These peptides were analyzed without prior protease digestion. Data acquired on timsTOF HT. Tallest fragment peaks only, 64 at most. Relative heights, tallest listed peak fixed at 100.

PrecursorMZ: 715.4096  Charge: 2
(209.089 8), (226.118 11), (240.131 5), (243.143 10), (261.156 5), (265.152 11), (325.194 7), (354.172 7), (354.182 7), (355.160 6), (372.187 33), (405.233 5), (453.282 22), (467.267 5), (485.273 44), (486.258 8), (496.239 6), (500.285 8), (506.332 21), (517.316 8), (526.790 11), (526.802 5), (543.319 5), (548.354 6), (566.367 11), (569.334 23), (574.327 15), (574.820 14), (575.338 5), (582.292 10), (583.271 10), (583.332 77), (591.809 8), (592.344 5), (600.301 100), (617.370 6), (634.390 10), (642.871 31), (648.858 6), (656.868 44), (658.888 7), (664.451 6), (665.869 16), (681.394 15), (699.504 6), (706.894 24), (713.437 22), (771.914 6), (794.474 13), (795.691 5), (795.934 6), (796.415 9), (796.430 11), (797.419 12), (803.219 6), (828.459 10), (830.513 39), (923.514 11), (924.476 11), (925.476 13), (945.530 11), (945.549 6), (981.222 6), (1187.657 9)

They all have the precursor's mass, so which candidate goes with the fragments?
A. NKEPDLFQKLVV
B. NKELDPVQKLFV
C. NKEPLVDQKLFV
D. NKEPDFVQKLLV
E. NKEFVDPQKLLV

Best fit: B
The number of matched b and y ions is 4 for A, 15 for B, 12 for C, 4 for D and 4 for E.

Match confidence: 99%
Assignments: 226.118 b2-NH3+; 243.143 b2+; 265.152 y2+; 354.182 b3-H2O+; 355.160 b3-NH3+; 372.187 b3+; 453.282 internal PVQK; 467.267 b4-H2O+; 485.273 b4+; 486.258 internal KELD; 506.332 y4+; 517.316 internal QKLF; 526.790 b9++; 566.367 internal PVQKL; 574.327 b10-H2O++; 574.820 b10-NH3++; 582.292 b5-H2O+; 583.271 b5-NH3+; 583.332 b10++; 600.301 b5+; 617.370 y5-NH3+; 634.390 y5+; 656.868 b11++; 706.894 p-NH3++; 713.437 internal PVQKLF; 796.415 b7+; 830.513 y7+; 924.476 b8+; 945.549 y8+; 1187.657 y10+